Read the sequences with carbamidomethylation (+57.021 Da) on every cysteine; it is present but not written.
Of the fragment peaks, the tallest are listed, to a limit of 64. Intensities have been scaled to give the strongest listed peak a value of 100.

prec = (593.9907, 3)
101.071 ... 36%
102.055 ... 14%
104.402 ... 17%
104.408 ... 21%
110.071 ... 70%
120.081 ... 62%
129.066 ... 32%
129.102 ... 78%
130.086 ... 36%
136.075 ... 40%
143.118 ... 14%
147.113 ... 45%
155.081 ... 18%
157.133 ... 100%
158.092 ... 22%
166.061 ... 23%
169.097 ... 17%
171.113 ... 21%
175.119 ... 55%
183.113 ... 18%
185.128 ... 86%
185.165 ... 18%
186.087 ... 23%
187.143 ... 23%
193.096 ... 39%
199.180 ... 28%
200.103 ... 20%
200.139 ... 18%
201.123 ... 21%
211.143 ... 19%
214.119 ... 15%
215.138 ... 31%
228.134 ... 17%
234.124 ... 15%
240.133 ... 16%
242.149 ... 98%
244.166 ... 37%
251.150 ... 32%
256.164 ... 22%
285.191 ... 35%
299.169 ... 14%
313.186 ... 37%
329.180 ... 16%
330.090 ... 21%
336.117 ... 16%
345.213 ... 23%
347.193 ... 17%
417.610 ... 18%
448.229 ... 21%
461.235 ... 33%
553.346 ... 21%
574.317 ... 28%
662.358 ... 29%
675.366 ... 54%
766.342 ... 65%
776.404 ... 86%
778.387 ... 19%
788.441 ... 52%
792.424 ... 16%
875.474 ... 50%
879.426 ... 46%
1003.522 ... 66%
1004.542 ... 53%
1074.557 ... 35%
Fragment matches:
- 101.07: Q immonium
- 102.06: E immonium
- 110.07: H immonium
- 129.10: y1-H2O
- 130.09: y1-NH3
- 147.11: y1
- 251.15: b2
- 299.17: LNA internal
- 329.18: y3-H2O
- 347.19: y3
- 448.23: b4-H2O
- 461.24: y4
- 574.32: y5
- 675.37: y6
- 766.34: b7
- 788.44: y7
- 879.43: b8
Assignment: LHTNQGDIIITLNAEK
How sure: secure
PTMs: none
Formula: C77H130N22O26
Calculated monoisotopic mass: 1778.9527 Da
Precursor error: -1.3 ppm
Explained intensity: 30%
Bond coverage: 9 of 15
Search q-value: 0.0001
Observed mass: 1778.950 Da
Order not fixed by the main ion series: L1-H2, T3-D7, A14-E15

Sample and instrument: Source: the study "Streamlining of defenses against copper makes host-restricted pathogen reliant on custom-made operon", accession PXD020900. Sample species: Bordetella bronchiseptica. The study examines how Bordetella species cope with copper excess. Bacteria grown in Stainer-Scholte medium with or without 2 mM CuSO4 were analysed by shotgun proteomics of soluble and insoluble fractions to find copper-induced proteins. Sample details: material: cells; medium: Stainer-Scholte medium. enzyme=trypsin. Instrument for these spectra: Q Exactive.